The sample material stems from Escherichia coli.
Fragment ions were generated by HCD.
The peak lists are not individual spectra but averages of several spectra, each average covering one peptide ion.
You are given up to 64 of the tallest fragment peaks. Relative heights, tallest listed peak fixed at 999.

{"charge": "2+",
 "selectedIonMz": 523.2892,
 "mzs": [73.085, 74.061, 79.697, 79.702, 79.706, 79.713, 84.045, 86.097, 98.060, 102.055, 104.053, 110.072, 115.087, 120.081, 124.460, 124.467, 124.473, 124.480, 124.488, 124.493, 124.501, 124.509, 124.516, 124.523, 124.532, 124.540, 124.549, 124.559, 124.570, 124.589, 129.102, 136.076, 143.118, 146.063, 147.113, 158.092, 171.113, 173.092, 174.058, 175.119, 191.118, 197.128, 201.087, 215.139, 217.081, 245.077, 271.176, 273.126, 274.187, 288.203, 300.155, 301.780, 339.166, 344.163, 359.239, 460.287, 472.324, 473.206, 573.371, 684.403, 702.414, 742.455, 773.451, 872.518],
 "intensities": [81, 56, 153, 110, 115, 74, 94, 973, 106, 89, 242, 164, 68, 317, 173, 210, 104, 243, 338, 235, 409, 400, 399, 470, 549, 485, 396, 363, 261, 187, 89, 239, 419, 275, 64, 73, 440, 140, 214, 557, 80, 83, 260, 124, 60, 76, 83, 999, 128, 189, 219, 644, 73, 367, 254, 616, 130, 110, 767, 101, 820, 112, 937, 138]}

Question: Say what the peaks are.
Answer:
- 175.119: y1
- 288.203: y2
- 359.239: y3
- 460.287: y4
- 573.371: y5
- 702.414: y6
- 773.451: y7
- 872.518: y8
- 174.058: b1
- 273.126: b2
- 344.163: b3
- 473.206: b4
- 158.092: y1-NH3
- 271.176: y2-NH3
- 684.403: y6-H2O
- 146.063: a1
- 143.118: internal VA-CO
- 171.113: internal VA
- 173.092: internal TA
- 197.128: internal LT-H2O
- 201.087: internal AE
- 215.139: internal LT
- 300.155: internal VAE
- 74.061: imm. T
- 84.045: imm. E-H2O
- 86.097: imm. L/I
- 102.055: imm. E
- 104.053: imm. M

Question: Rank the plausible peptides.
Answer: [+42.0106]-MVAELTALR 99%